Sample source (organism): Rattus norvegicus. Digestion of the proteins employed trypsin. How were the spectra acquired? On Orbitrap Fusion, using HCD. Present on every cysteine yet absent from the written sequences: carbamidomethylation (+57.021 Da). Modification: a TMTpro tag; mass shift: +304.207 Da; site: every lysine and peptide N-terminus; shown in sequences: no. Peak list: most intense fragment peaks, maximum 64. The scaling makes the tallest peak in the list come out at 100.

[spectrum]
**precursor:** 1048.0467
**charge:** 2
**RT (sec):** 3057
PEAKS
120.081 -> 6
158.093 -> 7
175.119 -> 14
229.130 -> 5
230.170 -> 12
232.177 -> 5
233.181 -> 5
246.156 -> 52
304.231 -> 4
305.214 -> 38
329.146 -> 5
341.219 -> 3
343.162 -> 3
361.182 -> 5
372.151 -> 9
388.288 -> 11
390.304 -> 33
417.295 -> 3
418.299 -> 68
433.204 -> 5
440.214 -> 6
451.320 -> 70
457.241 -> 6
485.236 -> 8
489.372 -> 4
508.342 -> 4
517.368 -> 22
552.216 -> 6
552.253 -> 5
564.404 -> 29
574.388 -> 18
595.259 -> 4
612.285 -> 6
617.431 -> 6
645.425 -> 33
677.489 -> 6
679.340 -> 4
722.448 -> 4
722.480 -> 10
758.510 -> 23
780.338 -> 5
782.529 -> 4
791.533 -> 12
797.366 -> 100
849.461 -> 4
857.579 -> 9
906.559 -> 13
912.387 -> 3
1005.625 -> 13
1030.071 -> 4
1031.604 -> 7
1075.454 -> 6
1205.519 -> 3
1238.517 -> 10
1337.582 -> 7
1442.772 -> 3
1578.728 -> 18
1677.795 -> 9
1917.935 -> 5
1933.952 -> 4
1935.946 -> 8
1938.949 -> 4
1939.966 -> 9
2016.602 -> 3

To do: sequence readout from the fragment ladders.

The precursor at m/z 1048.0467, charge 2+, has a neutral mass of 2094.079 Da.

Reading from the C-terminal end, the y series starts at water plus a proton (19.018):
y1 175.119: +156.101 = R
y2 246.156: +71.037 = A
y3 361.182: +115.026 = D
y5 612.285: +251.103 = a gap that could be H + N
y7 797.366: +185.081 = a gap that could be A + N, or G + Q
y8 912.387: +115.021 = D
y9 1075.454: +163.067 = Y
y10 1238.517: +163.063 = Y
y11 1337.582: +99.065 = V
y 1578.728: +241.146 = a gap that could be L/I + Q
y 1677.795: +99.067 = V
Gap from the last y ion to MH+: 417.29 = L/I with the terminal +304.21

Start at 1.007 (a proton) and follow the b series from the N-terminus:
b1 418.299: +417.292 = L/I with the terminal +304.21
b2 517.368: +99.069 = V
b3 574.388: +57.020 = G
b4 645.425: +71.037 = A
b5 758.510: +113.085 = L/I
b6 857.579: +99.069 = V

Combined: LVGALVYYD<gap 185.081><gap 251.103>DAR. These steps give only the mass of each gap. Mass does not tell L from I, so L stands for either.

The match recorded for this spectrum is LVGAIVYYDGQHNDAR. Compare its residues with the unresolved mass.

GQ weighs 185.080, for the gap of 185.081.
HN weighs 251.102, for the gap of 251.103.
The peptide's calculated mass is 2094.082 Da.

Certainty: 99%
Identified fragments:
y1-NH3 158.093
y1 175.119
y2-NH3 229.130
y2 246.156
intact tag 305.214
int. VGAI 341.219
y3 361.182
a1 390.304
b1 418.299
a2 489.372
b2 517.368
b3 574.388
y5-NH3 595.259
y5 612.285
a4 617.431
b4 645.425
b5 758.510
y7-NH3 780.338
y7 797.366
b6 857.579
y8 912.387
y9 1075.454
y10 1238.517
y11 1337.582
y14 1578.728
y15 1677.795